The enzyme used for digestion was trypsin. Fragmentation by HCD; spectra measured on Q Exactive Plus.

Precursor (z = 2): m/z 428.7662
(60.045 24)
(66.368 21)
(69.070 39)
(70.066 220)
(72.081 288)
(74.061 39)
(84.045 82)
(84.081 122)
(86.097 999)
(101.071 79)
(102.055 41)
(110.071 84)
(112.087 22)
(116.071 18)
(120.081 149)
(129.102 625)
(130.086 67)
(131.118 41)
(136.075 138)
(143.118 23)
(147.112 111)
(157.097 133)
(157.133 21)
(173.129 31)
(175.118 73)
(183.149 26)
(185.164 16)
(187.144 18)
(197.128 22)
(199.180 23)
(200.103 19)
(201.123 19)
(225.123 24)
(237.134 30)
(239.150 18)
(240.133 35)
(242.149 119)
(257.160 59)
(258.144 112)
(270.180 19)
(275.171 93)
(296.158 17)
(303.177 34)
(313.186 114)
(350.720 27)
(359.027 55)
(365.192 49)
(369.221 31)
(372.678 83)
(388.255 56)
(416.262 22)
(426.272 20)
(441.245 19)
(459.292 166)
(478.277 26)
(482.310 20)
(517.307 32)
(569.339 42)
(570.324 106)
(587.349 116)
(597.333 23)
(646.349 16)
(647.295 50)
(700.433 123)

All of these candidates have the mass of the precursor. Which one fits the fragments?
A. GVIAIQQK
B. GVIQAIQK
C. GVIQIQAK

B, sequence GVIQAIQK. b and y ions matched: 7 for A, 9 for B and 7 for C.

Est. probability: 99%
Fragment matches:
72.081: imm(V)
84.045: imm(Q-NH3)
84.081: imm(K-NH3)
86.097: imm(L/I)
101.071: imm(Q)
129.102: a2+
130.086: y1-NH3+
147.112: y1+
157.097: b2+
200.103: QA internal
242.149: IQ internal
257.160: y2-H2O+
258.144: y2-NH3+
270.180: b3+
275.171: y2+
313.186: IQA internal
350.720: y6++
388.255: y3+
426.272: IQAI internal
441.245: QAIQ internal
459.292: y4+
570.324: y5-NH3+
587.349: y5+
700.433: y6+
Probably co-isolated: VHQLYETIQR, 3+, precursor 429.57. Ions: y1+ 175.118, b2+ 237.134, y2+ 303.177, b3+ 365.192, y3+ 416.262, b4+ 478.277, y4+ 517.307, y5+ 646.349